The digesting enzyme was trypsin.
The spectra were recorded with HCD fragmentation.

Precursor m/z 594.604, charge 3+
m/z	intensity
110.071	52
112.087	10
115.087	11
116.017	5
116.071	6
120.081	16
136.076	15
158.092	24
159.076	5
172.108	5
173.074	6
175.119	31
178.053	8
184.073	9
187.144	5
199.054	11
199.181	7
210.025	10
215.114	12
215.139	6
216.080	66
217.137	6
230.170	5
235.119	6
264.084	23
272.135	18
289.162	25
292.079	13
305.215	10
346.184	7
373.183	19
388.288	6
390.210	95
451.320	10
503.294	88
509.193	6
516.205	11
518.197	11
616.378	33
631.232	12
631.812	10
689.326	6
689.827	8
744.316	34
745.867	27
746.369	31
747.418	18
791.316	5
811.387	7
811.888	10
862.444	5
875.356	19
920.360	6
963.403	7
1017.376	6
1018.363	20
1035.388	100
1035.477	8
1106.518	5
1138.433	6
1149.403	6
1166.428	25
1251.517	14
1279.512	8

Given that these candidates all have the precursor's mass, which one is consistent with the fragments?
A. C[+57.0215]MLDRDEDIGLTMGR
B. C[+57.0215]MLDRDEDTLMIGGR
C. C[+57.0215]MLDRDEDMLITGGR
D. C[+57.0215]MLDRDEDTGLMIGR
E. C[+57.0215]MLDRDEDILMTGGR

Answer: C
b and y ions matched to peaks: 14 for A, 14 for B, 19 for C, 13 for D and 15 for E.

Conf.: 0.99
Labelled peaks:
175.12: y1
289.16: y3
390.21: y4
503.29: y5
616.38: y6
747.42: y7
862.44: y8
1106.52: y10
631.81: y11++
689.33: y12++
745.87: y13++
811.39: y14++
292.08: b2
791.32: b6
920.36: b7
1035.39: b8
518.20: b8++
1166.43: b9
1279.51: b10
158.09: y1-NH3
215.11: y2-NH3
272.14: y3-NH3
373.18: y4-NH3
1017.38: b8-H2O
1018.36: b8-NH3
509.19: b8-H2O++
1149.40: b9-NH3
264.08: a2
1138.43: a9
1251.52: a10
159.08: int TG
187.14: int IT-CO
215.14: int IT
516.21: int DRDE
112.09: imm(R-NH3)
689.83: y12++ isotope
746.37: y13++ isotope
811.89: y14++ isotope